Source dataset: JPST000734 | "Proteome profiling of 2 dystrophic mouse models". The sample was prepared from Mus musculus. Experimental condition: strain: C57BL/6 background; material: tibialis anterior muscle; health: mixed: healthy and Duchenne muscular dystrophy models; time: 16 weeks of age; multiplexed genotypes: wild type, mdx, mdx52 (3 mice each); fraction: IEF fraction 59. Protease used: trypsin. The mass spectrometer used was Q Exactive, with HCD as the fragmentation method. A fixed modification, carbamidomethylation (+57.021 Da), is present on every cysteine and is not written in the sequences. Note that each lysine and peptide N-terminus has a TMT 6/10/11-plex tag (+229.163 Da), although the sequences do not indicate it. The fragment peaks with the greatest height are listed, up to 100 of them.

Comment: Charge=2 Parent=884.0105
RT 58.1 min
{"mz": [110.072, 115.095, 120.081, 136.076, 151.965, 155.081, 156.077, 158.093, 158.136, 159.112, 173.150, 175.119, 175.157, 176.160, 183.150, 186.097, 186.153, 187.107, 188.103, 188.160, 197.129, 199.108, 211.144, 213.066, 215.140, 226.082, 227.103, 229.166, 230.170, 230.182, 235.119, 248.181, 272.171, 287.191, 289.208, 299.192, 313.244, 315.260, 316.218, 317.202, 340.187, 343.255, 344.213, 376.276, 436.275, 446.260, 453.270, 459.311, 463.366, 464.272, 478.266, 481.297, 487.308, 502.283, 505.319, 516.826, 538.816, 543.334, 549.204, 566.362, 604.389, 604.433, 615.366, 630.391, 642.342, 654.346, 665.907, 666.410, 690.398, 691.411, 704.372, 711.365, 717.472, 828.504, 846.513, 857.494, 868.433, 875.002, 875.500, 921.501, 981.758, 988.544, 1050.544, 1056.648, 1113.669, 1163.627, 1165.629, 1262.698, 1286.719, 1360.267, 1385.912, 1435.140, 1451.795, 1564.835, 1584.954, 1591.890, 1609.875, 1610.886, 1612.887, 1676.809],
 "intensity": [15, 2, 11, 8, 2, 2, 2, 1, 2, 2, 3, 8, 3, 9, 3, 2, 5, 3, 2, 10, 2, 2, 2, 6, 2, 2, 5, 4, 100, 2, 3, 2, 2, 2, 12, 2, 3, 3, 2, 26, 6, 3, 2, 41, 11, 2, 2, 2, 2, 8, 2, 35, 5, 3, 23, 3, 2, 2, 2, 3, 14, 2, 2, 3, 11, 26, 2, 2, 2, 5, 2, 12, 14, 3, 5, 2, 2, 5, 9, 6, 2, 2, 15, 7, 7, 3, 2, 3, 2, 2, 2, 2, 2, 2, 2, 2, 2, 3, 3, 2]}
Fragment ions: 120.081 (immonium F), 155.081 (internal GP), 183.150 (internal PL-CO), 211.144 (internal PL), 230.170 (intact tag), 289.208 (a1+), 317.202 (b1+), 340.187 (internal PLE), 376.276 (y1+), 436.275 (a2+), 446.260 (b2-H2O+), 453.270 (internal PLEL), 464.272 (b2+), 487.308 (y2-H2O+), 505.319 (y2+), 604.389 (y3+), 654.346 (b3+), 711.365 (b4+), 717.472 (y4+), 828.504 (y5-H2O+), 846.513 (y5+), 875.002 (precursor-H2O++), 875.500 (precursor-NH3++), 921.501 (b6+), 1050.544 (b7+), 1056.648 (y7+), 1113.669 (y8+), 1163.627 (b8+), 1262.698 (b9+), 1286.719 (y9-NH3+)
Possible identities:
1. SFW[+3.9949]GPLELVEK (0.90)
Molecular formula: C78[13C]8H133N15[15N]2O22 | Matched intensity: 61% | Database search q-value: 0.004 | Source protein: Protein RUFY3 (Rufy3, Q9D394) | Organism: Mus musculus | Measured neutral mass: 1766.006 Da